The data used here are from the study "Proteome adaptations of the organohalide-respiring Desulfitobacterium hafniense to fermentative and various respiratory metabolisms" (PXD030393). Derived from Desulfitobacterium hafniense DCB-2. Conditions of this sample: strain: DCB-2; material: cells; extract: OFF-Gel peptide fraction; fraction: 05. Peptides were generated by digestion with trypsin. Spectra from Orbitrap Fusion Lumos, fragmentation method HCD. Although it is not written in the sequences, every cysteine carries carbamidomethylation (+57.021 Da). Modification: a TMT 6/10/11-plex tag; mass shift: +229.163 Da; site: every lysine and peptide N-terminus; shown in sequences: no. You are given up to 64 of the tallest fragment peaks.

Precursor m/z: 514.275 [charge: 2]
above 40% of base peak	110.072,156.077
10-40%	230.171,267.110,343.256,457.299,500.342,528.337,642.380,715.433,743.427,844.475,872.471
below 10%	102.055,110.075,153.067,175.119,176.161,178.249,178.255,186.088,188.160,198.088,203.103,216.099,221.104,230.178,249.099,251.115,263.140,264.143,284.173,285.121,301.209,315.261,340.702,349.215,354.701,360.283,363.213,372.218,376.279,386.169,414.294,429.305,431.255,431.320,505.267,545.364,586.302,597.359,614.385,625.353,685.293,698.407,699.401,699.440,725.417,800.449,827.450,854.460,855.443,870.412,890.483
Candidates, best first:
  INANTEH (98%)
Intensity explained: 84%; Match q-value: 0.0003; Observed mass: 1026.535 Da; Termini: one end was not made by the enzyme
Interpreted peaks: 102.055 (imm E) | 110.072 (imm H) | 156.077 (y1) | 186.088 (int NA) | 198.088 (int NT-H2O) | 216.099 (int NT) | 230.171 (whole tag) | 267.110 (y2-H2O) | 285.121 (y2) | 315.261 (a1) | 343.256 (b1) | 386.169 (y3) | 429.305 (a2) | 457.299 (b2) | 500.342 (a3) | 505.267 (parent-H2O++) | 528.337 (b3) | 614.385 (a4) | 625.353 (b4-NH3) | 642.380 (b4) | 685.293 (y6) | 715.433 (a5) | 725.417 (b5-H2O) | 743.427 (b5) | 844.475 (a6) | 854.460 (b6-H2O) | 855.443 (b6-NH3) | 872.471 (b6)